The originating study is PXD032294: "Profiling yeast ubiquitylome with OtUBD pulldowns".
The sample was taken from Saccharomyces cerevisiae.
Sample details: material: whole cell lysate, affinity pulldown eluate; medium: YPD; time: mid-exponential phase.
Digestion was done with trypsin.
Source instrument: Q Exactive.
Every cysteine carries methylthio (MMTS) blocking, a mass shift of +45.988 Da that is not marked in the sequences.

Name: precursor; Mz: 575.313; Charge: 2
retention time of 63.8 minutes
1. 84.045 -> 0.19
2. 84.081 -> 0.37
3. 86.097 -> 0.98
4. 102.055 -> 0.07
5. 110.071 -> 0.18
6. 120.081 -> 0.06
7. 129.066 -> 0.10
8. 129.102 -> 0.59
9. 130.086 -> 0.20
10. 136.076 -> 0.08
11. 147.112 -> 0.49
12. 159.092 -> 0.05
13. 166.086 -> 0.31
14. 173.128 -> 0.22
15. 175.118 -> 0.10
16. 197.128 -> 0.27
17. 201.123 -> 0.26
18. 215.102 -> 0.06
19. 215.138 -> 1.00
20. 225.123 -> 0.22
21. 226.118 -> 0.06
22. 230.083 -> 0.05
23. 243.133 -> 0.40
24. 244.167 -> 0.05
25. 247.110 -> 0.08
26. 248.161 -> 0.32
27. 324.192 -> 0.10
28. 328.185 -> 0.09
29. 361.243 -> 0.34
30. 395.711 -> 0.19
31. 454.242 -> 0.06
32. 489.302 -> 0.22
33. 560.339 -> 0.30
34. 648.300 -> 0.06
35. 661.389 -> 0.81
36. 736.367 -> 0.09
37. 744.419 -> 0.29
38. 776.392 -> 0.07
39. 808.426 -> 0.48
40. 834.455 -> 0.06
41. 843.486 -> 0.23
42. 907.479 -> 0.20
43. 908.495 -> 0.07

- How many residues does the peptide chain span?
  Number of residues: 11.

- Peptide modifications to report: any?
  Yes, it bears oxidation on M4.

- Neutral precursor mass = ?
  The expression (m/z − 1.00728) × 2 evaluates to 1148.611 Da.

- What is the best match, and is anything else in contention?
  EIVM(+15.99)TASAAIK 99%

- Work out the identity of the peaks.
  {"84.045": "E-H2O immonium", "84.081": "K-NH3 immonium", "86.097": "L/I immonium", "102.055": "a1", "129.102": "y1-H2O", "130.086": "y1-NH3", "147.112": "y1", "215.138": "a2", "225.123": "b2-H2O", "243.133": "b2", "247.110": "int(VM(+15.99))", "324.192": "b3-H2O", "395.711": "y8-H2O++", "454.242": "y9++", "489.302": "y5", "560.339": "y6", "661.389": "y7", "744.419": "y8-CH4SO", "808.426": "y8", "843.486": "y9-CH4SO", "907.479": "y9"}

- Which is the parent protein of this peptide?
  DNA-directed RNA polymerase I subunit RPA190 (RPA190, P10964), residues 1224 to 1234.

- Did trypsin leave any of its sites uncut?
  None were missed.

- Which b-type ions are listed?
  b2.

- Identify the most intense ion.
  The peak at m/z 215.138 is a2: the first 2 residues (EI), charge 1+, minus CO.